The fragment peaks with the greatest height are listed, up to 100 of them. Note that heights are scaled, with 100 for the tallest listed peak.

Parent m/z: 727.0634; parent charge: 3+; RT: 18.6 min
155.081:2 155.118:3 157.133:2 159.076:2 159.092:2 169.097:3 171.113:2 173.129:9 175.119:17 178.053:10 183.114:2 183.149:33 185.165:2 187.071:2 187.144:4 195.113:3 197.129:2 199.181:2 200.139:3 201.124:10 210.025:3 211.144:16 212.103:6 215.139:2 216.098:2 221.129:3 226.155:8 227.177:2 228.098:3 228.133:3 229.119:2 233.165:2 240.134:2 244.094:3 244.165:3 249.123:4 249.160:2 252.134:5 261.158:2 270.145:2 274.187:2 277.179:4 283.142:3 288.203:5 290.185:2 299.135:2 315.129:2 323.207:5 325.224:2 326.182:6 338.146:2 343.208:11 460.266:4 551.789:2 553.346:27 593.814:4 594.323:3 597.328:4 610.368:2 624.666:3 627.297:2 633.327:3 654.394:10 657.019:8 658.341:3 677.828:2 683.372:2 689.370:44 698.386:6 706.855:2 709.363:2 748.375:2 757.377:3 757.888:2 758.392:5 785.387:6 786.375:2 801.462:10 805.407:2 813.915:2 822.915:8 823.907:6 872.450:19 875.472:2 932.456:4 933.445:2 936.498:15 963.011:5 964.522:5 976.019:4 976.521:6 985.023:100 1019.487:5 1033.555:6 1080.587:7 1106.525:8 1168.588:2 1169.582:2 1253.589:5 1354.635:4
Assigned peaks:
m/z 175.119: y1 +R
m/z 343.208: y3 +PA
m/z 553.346: y5 +PI
m/z 277.179: y5²⁺
m/z 654.394: y6 +T
m/z 801.462: y7 +F
m/z 964.522: y8 +Y
m/z 658.341: y11²⁺ +E(na)SL
m/z 758.392: y13²⁺ +SL
m/z 822.915: y14²⁺ +E
m/z 872.450: y15²⁺ +V
m/z 936.498: y16²⁺ +K
m/z 624.666: y16³⁺
m/z 985.023: y17²⁺ +P
m/z 657.019: y17³⁺
m/z 1033.555: y18²⁺ +P
m/z 689.370: y18³⁺
m/z 211.144: b2 +LP
m/z 551.789: b10²⁺
m/z 813.915: b14²⁺
m/z 326.182: y3-NH3
m/z 976.019: y17-H2O²⁺
m/z 290.185: b3-H2O
m/z 805.407: b14-NH3²⁺
m/z 183.149: a2
m/z 169.097: int PA
m/z 173.129: int SL-CO
m/z 183.114: int SL-H2O
m/z 195.113: int PP
m/z 201.124: int SL
m/z 221.129: int FT-CO
m/z 226.155: int PK
m/z 229.119: int VE
m/z 249.123: int FT
m/z 323.207: int PPK
m/z 325.224: int PKV
m/z 976.521: y17-H2O²⁺ iso1
Candidate sequences:
1. LPPKVESLESLYFTPIPAR and a sodium ion in place of a proton (+21.982 Da), position not fixed by the fragments: 90%
Precursor neutral mass: 2178.168 Da

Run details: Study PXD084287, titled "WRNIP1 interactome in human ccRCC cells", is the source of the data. The specimen is from Homo sapiens. Experimental condition: strain: 786-O; material: cell lysate immunoprecipitate; health: clear cell renal cell carcinoma; treatment: MG132; time: 6 h; extract: anti-WRNIP1 immunoprecipitation. Enzyme: trypsin. The instrument in this experiment was Q Exactive HF; ions were fragmented by HCD.